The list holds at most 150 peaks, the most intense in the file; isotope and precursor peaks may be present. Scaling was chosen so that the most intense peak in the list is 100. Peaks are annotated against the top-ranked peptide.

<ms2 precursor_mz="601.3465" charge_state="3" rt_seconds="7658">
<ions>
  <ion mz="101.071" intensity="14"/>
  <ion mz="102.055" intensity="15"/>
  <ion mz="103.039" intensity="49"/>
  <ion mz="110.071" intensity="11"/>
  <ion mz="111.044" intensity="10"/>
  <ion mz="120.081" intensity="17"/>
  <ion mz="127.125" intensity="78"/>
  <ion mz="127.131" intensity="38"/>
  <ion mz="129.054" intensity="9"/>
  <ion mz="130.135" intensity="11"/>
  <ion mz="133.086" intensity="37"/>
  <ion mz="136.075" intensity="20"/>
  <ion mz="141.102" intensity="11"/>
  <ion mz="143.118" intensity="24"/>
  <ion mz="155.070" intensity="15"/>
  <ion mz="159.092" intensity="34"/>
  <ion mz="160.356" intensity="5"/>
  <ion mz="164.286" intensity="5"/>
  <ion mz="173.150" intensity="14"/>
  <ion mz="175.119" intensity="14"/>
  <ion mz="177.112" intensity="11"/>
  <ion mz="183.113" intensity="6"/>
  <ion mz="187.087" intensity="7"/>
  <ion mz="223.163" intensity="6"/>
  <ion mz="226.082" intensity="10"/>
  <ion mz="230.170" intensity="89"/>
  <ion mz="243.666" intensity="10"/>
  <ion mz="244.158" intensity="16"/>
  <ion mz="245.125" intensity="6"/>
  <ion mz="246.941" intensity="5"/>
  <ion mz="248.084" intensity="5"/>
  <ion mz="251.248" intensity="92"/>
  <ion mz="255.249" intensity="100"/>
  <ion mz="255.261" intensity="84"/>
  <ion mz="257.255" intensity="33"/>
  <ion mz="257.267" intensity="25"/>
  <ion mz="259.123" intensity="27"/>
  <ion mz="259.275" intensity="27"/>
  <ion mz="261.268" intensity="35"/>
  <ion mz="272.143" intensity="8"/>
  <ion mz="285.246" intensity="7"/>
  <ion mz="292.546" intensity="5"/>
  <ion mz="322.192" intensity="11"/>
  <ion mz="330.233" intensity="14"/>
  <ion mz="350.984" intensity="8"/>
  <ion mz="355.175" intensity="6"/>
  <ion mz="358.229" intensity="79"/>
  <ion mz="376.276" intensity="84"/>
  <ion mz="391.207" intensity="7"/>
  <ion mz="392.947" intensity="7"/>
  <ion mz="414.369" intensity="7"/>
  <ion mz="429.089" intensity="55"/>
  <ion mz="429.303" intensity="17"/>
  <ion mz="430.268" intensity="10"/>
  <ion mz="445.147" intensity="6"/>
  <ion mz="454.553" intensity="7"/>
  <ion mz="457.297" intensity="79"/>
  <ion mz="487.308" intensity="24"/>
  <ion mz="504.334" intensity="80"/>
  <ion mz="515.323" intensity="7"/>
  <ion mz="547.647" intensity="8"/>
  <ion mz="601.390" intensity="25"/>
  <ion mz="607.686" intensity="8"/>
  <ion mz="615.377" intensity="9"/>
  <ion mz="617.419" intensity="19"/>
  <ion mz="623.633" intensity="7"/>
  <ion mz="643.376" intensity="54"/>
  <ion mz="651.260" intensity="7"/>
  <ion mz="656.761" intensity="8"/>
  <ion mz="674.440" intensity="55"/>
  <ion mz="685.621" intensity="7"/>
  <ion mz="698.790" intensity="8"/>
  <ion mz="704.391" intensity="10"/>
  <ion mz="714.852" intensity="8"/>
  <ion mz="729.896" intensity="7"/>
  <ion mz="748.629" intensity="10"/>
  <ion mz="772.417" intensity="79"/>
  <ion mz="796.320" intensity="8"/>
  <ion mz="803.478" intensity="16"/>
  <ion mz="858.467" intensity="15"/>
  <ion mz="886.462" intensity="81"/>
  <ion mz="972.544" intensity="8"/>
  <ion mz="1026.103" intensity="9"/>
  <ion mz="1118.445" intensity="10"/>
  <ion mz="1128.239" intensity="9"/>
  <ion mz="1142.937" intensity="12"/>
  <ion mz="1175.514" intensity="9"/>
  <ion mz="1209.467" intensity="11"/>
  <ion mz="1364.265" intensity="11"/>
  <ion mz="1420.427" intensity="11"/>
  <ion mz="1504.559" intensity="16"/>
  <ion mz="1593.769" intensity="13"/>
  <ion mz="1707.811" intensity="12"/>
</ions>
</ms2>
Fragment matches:
| m/z | ion |
|---|---|
| 376.28 | y1 |
| 504.33 | y2 |
| 617.42 | y3 |
| 674.44 | y4 |
| 803.48 | y5 |
| 358.23 | b1 |
| 457.30 | b2 |
| 643.38 | b3 |
| 772.42 | b4 |
| 886.46 | b5 |
| 487.31 | y2-NH3 |
| 244.16 | y2-NH3^2 |
| 330.23 | a1 |
| 429.30 | a2 |
| 615.38 | a3 |
| 858.47 | a5 |
| 101.07 | immonium Q |
| 102.06 | immonium E |
| 159.09 | immonium W |
| 230.17 | cleaved tag |
| 127.13 | reporter ion |
| 127.13 | reporter ion |
| 130.14 | reporter ion |
Match: (+229.16)-QVWENLEGIQK(+229.16)
Confidence: 0.99
Chemical formula: C76[13C]8H134N18[15N]2O23; Precursor error: +2.0 ppm; Protein's organism: Cyprinodon variegatus; Observed mass: 1801.018 Da

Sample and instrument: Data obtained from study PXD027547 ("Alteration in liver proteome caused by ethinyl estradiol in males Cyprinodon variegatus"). Derived from Cyprinodon variegatus. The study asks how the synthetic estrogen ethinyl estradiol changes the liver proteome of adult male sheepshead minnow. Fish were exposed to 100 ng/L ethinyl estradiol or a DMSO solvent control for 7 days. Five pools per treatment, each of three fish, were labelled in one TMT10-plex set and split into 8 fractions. The peptides come from proteins digested with trypsin. Acquisition was done on LTQ Orbitrap Elite.